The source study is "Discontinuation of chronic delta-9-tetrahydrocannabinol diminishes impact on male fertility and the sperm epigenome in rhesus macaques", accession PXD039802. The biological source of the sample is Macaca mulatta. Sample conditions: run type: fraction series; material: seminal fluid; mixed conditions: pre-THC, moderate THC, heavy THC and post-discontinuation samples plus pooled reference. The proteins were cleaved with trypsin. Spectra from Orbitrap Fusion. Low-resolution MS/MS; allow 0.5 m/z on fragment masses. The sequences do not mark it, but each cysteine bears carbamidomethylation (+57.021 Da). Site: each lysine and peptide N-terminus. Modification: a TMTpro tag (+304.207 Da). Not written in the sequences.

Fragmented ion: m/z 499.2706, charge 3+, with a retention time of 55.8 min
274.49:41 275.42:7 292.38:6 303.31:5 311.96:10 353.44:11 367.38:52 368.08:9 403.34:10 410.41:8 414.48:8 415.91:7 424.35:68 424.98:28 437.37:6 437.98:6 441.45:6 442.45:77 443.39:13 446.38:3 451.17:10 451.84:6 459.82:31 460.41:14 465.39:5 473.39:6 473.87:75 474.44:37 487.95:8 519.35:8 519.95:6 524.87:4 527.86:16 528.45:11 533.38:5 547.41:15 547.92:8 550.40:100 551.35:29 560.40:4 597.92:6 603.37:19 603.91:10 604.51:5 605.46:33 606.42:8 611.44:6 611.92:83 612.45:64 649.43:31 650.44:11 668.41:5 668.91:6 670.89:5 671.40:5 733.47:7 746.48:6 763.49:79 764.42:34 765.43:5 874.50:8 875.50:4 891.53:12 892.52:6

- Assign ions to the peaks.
  y3 +EVR (403.34) | y4 +F (550.40) | y5 +V (649.43) | y6 +N (763.49) | y7 +Q (891.53) | y7(2+) (446.38) | y8(2+) +Y (527.86) | b1 +H (442.45) | b2 +Y (605.46) | b3 +Q (733.47) | b3(2+) (367.38) | b4(2+) +N (424.35) | b5(2+) +V (473.87) | b6(2+) +F (547.41) | b7(2+) +E (611.92) | y4-17 (533.38) | y6-17 (746.48) | y7-17 (874.50) | b1 isotope (443.39) | y4 isotope (551.35) | b2 isotope (606.42) | y5 isotope (650.44) | y6 isotope (764.42) | y7-17 isotope (875.50) | y7 isotope (892.52)

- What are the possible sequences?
  * HYQNVFEVR	very high

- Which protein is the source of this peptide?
  Semenogelin-2 (SEMG2, Q95196), residues 223 to 231.

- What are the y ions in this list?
  y3, y4, y5, y6, y7 and y8.